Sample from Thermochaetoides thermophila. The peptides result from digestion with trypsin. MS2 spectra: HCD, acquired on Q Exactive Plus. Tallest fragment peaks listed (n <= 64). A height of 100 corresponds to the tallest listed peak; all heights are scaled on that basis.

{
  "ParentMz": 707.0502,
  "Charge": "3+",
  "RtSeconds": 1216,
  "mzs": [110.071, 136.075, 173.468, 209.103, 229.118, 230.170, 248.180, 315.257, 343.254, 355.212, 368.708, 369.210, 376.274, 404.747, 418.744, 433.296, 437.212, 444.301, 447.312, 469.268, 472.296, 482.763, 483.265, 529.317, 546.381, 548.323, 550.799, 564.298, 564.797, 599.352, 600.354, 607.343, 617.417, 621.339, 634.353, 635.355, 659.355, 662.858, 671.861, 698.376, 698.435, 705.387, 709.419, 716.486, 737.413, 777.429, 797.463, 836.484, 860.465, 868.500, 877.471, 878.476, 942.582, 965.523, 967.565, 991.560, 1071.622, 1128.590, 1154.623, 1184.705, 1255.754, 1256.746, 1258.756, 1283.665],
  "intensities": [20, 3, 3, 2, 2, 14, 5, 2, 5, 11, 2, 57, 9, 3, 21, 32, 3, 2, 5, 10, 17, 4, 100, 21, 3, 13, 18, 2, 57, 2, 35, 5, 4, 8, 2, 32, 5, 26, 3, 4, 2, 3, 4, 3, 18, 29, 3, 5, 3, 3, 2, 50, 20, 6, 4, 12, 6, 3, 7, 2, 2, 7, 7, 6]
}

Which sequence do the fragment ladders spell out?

The precursor ion at m/z 707.0502 carries charge 3+, so its neutral mass is 2118.129 Da.

y series | from C-terminus | start H2O + H+ (19.018):
y1 376.274: +357.256 = K(+229.16)
y2 433.296: +57.022 = G
y3 548.323: +115.027 = D
y4 635.355: +87.032 = S
y6 777.429: +142.074 = perhaps A + A
y7 878.476: +101.047 = T
y8 991.560: +113.084 = L/I
y9 1154.623: +163.063 = Y
y10 1283.665: +129.042 = E
Going from the last y ion to the whole peptide (MH+): 835.47 = an unread stretch

b-ion ladder, read starting at the N-terminus, from a single proton (1.007):
b? 529.317: +528.310 = tentatively L/I + W, after taking off the terminal +229.16, order unknown
b? 600.354: +71.037 = A
b? 737.413: +137.059 = H
b? 836.484: +99.071 = V
b? 965.523: +129.039 = E
b? 1128.590: +163.067 = Y

Putting the steps together: <gap 528.310>AHVEYLT<gap 142.074>SDGK(tmt). This is not a full sequence. L is written for L/I.

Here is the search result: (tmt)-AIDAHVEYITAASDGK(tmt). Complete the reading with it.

(tmt)-AID accounts for the 528.310 gap (calc. 528.311).
AA accounts for the 142.074 gap (calc. 142.074).
Whole peptide: calculated 2118.136 Da, measured 2118.129.

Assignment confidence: 98%
Matched peaks: 483.265 = b7^2; 564.797 = b8^2; 369.210 = b5^2; 878.476 = y7; 600.354 = b4; 433.296 = y2; 635.355 = y4; 777.429 = y6; 662.858 = b10-H2O^2; 418.744 = b6^2; 529.317 = b3; 110.071 = imm. H; 737.413 = b5; 230.170 = whole tag; 548.323 = y3; 991.560 = y8; 376.274 = y1; 621.339 = b9^2; 1154.623 = y9; 965.523 = b7; 1283.665 = y10; 836.484 = b6; 698.376 = b11-H2O^2; 709.419 = a5; 860.465 = y7-H2O; 1128.590 = b8; 671.861 = b10^2; 136.075 = imm. Y; 437.212 = int IDAH; 209.103 = int AH; 229.118 = int ID